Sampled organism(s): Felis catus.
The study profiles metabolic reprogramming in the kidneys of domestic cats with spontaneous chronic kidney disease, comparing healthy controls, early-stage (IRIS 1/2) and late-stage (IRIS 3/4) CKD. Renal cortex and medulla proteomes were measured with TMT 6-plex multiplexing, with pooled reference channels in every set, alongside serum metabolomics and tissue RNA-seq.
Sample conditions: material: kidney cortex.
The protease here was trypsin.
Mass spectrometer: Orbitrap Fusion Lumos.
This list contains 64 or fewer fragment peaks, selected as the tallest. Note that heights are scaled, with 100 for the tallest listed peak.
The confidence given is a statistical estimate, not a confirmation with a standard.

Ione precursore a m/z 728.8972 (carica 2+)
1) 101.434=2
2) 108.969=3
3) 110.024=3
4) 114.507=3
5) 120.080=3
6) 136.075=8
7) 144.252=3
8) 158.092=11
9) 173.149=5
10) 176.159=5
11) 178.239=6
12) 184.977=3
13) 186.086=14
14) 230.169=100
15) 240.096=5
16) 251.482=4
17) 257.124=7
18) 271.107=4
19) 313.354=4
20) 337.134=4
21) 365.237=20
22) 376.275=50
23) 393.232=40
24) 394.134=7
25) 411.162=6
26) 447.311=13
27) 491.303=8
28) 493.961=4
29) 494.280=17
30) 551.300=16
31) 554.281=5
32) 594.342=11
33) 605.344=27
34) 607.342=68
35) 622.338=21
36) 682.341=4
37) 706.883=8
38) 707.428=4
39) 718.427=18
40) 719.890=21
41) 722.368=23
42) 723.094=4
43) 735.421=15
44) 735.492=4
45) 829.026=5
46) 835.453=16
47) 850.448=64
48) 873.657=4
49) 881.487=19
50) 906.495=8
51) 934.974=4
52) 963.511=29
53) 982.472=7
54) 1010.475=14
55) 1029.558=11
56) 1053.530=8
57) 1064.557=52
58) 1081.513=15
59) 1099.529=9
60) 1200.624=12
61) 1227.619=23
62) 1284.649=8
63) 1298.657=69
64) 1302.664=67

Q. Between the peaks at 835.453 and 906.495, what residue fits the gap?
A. Observed 71.042, residue mass 71.037, matched to alanine (A).

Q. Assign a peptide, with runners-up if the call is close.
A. (tmt)-YTGALDC(cam)AK(tmt)
Assignment confidence: 99%

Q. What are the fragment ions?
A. 230.169 -> whole tag, 607.342 -> y3, 850.448 -> b6, 1064.557 -> y8, 376.275 -> y1, 393.232 -> b1, 963.511 -> y7, 722.368 -> y4, 622.338 -> b4, 719.890 -> parent-H2O²⁺, 365.237 -> a1, 494.280 -> b2, 835.453 -> y5, 551.300 -> b3, 735.421 -> b5, 1081.513 -> b8, 1010.475 -> b7, 447.311 -> y2, 594.342 -> a4, 906.495 -> y6, 136.075 -> immonium Y, 707.428 -> a5

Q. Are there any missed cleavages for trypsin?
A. Missed cleavages: none.